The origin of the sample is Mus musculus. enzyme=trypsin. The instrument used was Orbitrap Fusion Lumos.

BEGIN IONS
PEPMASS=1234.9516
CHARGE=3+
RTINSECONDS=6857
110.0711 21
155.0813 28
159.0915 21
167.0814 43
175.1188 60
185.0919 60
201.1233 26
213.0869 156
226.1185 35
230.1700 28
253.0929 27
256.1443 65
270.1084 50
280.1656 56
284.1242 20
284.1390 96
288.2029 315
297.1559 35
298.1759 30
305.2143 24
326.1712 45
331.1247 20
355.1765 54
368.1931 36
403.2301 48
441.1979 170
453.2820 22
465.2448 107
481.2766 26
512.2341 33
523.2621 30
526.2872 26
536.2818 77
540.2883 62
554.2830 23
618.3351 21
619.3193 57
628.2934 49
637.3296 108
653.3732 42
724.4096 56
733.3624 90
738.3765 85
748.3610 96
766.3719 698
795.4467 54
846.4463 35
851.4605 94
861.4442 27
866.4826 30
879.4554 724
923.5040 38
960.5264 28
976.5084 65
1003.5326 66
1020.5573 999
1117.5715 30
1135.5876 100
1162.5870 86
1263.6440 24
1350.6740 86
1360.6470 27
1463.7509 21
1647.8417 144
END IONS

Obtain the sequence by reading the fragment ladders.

Precursor (3+) at m/z 1234.9516: neutral mass 3701.833 Da.

y series, read from the C-terminus, starting from water plus a proton (19.018):
y1 175.1188: +156.1010 = R
y2 288.2029: +113.0841 = L/I
y3 403.2301: +115.0272 = D
y4 540.2883: +137.0582 = H
y5 653.3732: +113.0849 = L/I
y6 724.4096: +71.0364 = A
y7 795.4467: +71.0371 = A
y8 866.4826: +71.0359 = A
y9 923.5040: +57.0214 = G
y10 1020.5573: +97.0533 = P
y11 1135.5876: +115.0303 = D
y12 1263.6440: +128.0564 = Q
y13 1350.6740: +87.0300 = S
y14 1463.7509: +113.0769 = L/I
y16 1647.8417: +184.0908 = maybe P + S; order not shown
Intact peptide (MH+) less the final y ion: 2055.00 = an open gap

b series read N-terminus first; origin at a proton (1.007):
b1 465.2448: +464.2375 = C(+57.02) with the terminal +304.21
b2 536.2818: +71.0370 = A
b3 637.3296: +101.0478 = T
b4 766.3719: +129.0423 = E
b5 879.4554: +113.0835 = L/I
b6 976.5084: +97.0530 = P
b7 1162.5870: +186.0786 = W

Across the two ladders, b 1162.5870 to the complement of y 1647.8417: 893.42 = an open gap

Combined: [TMTpro]-C[Carbamidomethyl]ATELPW{893.42}{184.0908}LSQDPGAAALHDLR. These steps give only the mass of each gap. Any L could be I.

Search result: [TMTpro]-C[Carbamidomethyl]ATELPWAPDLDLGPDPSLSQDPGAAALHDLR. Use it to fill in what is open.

Gap 893.42 -> APDLDLGPD (893.413)
Gap 184.0908 -> PS (184.085)
The whole peptide comes to 3701.832 Da, against 3701.833 measured.

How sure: 99%
Fragment annotation:
imm. H: 110.07
internal GP: 155.08
imm. W: 159.09
internal PS-18: 167.08
y1: 175.12
internal PS: 185.09
internal SL: 201.12
internal PD: 213.09
internal PGA: 226.12
internal HD: 253.09
internal PW-28: 256.14
internal GPD: 270.11
internal PSL-18: 280.17
internal APD: 284.12
internal PW: 284.14
y2: 288.20
internal PGAA: 297.16
internal PSL: 298.18
tag ion: 305.21
internal PDL: 326.17
internal SQD: 331.12
internal PWA: 355.18
internal PGAAA: 368.19
y3: 403.23
internal PDLD: 441.20
b1: 465.24
internal PGAAAL: 481.28
y4-17: 523.26
b2: 536.28
y4: 540.29
internal PDLDL: 554.28
b3-18: 619.32
internal PSLSQD: 628.29
b3: 637.33
y5: 653.37
y6: 724.41
a4: 738.38
b4-18: 748.36
b4: 766.37
y7: 795.45
a5: 851.46
b5-18: 861.44
y8: 866.48
b5: 879.46
y9: 923.50
b6: 976.51
y10-17: 1003.53
y10: 1020.56
y11-18: 1117.57
y11: 1135.59
b7: 1162.59
y12: 1263.64
y13: 1350.67
y14: 1463.75
y16: 1647.84